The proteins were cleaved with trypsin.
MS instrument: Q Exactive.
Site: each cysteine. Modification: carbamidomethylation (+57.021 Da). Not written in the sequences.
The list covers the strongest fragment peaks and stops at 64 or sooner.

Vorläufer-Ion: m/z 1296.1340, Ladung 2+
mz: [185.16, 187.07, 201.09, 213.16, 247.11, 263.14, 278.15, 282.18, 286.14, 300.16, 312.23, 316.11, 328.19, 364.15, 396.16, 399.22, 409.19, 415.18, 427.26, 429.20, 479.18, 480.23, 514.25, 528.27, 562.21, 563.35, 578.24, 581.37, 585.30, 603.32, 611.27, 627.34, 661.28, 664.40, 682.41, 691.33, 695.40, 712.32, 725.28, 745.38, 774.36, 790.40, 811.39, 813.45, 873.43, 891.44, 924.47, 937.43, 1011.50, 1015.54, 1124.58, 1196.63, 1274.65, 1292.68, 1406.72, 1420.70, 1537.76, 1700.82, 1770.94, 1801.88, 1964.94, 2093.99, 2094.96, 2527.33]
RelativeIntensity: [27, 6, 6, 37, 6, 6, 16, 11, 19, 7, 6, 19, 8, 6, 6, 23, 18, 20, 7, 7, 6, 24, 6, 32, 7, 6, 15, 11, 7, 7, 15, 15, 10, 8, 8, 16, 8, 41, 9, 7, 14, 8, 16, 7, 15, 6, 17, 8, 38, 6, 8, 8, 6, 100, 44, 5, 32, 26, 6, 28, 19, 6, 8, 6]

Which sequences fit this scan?
#1 VLVDAEYTYMNPALSLVTMAMMK	99%

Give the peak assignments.
a2 = 185.16, int. DA = 187.07, int. AE = 201.09, b2 = 213.16, y2 = 278.15, int. PAL = 282.18, int. VDA = 286.14, b3 = 312.23, int. DAE = 316.11, int. LVD = 328.19, int. AEY = 364.15, int. TYM = 396.16, int. LVDA = 399.22, y3 = 409.19, int. VDAE = 415.18, b4 = 427.26, int. DAEY = 479.18, y4 = 480.23, int. PALSLV = 581.37, y5 = 611.27, b6 = 627.34, y6 = 712.32, b7 = 790.40, y7 = 811.39, b8-18 = 873.43, b8 = 891.44, y8 = 924.47, y9 = 1011.50, y10 = 1124.58, y12 = 1292.68, y13 = 1406.72, y14 = 1537.76, y15 = 1700.82, y16 = 1801.88, y17 = 1964.94, y18 = 2093.99

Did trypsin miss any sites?
It has none.

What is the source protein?
Proline dehydrogenase (PRODH2, E6ZH40), residues 242 to 264.